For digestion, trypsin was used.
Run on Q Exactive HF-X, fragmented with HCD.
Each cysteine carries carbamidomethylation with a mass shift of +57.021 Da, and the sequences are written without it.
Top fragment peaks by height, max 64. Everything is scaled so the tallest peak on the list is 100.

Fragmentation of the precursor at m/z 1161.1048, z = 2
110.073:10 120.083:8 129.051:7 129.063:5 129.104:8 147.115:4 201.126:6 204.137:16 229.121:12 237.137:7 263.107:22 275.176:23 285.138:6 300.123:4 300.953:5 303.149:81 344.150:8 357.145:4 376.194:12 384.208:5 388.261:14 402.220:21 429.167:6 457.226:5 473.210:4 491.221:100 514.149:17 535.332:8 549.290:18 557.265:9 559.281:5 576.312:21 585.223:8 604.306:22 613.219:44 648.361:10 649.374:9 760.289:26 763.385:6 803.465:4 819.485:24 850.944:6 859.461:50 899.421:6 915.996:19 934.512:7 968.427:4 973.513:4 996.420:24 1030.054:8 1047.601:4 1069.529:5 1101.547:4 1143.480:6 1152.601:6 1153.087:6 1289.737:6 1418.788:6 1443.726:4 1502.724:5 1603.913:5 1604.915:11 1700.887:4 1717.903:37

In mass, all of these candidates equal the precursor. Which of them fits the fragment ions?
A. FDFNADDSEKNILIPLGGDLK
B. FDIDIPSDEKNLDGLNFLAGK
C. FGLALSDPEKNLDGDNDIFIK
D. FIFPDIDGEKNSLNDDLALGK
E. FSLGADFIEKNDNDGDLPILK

Pick B, FDIDIPSDEKNLDGLNFLAGK. In terms of matched b and y ions, the counts are 3 for A, 19 for B, 1 for C, 3 for D and 1 for E.

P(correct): 0.99
Peak assignments: 147.115 [y1 +K], 204.137 [y2 +G], 275.176 [y3 +A], 388.261 [y4 +L], 535.332 [y5 +F], 649.374 [y6 +N], 819.485 [y8 +GL], 934.512 [y9 +D], 1047.601 [y10 +L], 1289.737 [y12 +KN], 1418.788 [y13 +E], 1717.903 [y16 +PSD], 859.461 [y16^2], 915.996 [y17^2 +I], 973.513 [y18^2 +D], 1030.054 [y19^2 +I], 263.107 [b2 +FD], 376.194 [b3 +I], 491.221 [b4 +D], 604.306 [b5 +I], 1502.724 [b13], 129.104 [y1-H2O], 1700.887 [y16-NH3], 850.944 [y16-NH3^2], 473.210 [b4-H2O], 576.312 [a5], 1152.601 [prec-NH3^2], 201.126 [internal DI-CO], 229.121 [internal DI], 300.123 [internal PSD], 344.150 [internal DID], 429.167 [internal PSDE], 557.265 [internal PSDEK], 120.083 [immonium F]